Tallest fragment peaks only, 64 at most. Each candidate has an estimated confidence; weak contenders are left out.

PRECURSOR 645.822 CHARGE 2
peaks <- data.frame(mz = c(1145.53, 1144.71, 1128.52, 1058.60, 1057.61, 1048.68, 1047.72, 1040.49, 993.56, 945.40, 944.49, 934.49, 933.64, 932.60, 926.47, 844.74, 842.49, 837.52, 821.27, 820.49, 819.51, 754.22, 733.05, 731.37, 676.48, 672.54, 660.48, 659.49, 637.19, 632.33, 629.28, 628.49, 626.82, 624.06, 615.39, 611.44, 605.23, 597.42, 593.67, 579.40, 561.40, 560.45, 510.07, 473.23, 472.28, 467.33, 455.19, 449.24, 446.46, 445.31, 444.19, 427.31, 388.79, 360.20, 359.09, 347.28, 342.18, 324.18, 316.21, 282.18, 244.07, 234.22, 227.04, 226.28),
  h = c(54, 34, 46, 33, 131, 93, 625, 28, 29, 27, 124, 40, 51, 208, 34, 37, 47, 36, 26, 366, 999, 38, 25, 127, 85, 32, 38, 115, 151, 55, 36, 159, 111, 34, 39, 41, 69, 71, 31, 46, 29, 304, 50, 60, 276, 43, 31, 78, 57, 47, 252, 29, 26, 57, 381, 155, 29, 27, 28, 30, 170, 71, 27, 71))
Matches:
#1 DQDIC[Carbamidomethyl]VNVISK	high
Modified residues: carbamidomethylation on C5 | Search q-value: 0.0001
Labelled peaks: [(234.22, "y2"), (347.28, "y3"), (446.46, "y4"), (560.45, "y5"), (659.49, "y6"), (819.51, "y7"), (932.60, "y8"), (1047.72, "y9"), (244.07, "b2"), (359.09, "b3"), (472.28, "b4"), (632.33, "b5"), (731.37, "b6"), (944.49, "b8"), (1057.61, "b9"), (1144.71, "b10"), (226.28, "b2-H2O"), (342.18, "b3-NH3"), (455.19, "b4-NH3"), (926.47, "b8-H2O"), (1040.49, "b9-NH3"), (444.19, "a4"), (637.19, "precursor-H2O++"), (360.20, "b3 iso1"), (473.23, "b4 iso1"), (561.40, "y5 iso1"), (660.48, "y6 iso1"), (820.49, "y7 iso1"), (933.64, "y8 iso1"), (945.40, "b8 iso1"), (1048.68, "y9 iso1"), (1058.60, "b9 iso1")]

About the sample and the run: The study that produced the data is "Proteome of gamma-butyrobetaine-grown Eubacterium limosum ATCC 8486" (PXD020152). The sample under study is from Eubacterium limosum. The sample: strain: ATCC 8486; genome: CP019962.1; material: cells; treatment: gamma-butyrobetaine as growth substrate; dose: 50 mM; medium: defined anaerobic low salt medium. Proteolysis: trypsin. Instrument: Orbitrap Fusion. Fragment m/z values are accurate only to about 0.5.